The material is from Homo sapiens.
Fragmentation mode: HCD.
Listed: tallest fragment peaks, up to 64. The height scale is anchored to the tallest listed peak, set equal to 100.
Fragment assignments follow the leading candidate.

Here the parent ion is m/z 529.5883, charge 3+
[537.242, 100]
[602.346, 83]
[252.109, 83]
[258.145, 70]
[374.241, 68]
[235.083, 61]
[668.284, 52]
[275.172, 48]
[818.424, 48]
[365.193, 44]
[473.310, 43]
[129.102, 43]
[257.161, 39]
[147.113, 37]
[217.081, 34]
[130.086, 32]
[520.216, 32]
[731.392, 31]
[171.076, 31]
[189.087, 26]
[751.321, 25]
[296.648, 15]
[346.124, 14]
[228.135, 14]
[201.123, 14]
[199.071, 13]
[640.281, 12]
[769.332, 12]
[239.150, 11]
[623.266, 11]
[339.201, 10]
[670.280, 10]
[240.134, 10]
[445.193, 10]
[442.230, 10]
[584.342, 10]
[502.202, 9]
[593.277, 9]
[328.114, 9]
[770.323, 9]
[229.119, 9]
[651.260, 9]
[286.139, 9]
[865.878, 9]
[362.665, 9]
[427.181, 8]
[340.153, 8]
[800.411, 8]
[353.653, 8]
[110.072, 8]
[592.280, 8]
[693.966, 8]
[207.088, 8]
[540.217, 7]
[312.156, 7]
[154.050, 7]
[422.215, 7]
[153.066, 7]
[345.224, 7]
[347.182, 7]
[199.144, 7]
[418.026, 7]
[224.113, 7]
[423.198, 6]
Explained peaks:
mz,ion
147.11,y1 +K
275.17,y2 +Q
374.24,y3 +V
473.31,y4 +V
602.35,y5 +E
731.39,y6 +E
818.42,y7 +S
252.11,b2 +NH
365.19,b3 +L
422.22,b4 +G
537.24,b5 +D
668.28,b6 +M
769.33,b7 +T
129.10,y1-H2O
130.09,y1-NH3
257.16,y2-H2O
258.15,y2-NH3
584.34,y5-H2O
800.41,y7-H2O
235.08,b2-NH3
347.18,b3-H2O
520.22,b5-NH3
651.26,b6-NH3
751.32,b7-H2O
224.11,a2
171.08,TS-H2O internal
189.09,TS internal
199.07,SE-H2O internal
199.14,VV internal
201.12,EV-CO internal
217.08,SE internal
228.14,VQ internal
229.12,EV internal
286.14,LGD internal
328.11,SEE-H2O internal
346.12,SEE internal
423.20,HLGD internal
445.19,SEEV internal
110.07,immonium H
Rank 1: NHLGDMTSEEVVQK
Confidence in the match: 99%
Next best: none
Mods: none
Theoretical neutral mass: 1585.7406 Da
Precursor error: +1.5 ppm
Taxon: Homo sapiens
Neutral mass: 1585.743 Da
Residues whose order the peaks leave open: N1-H2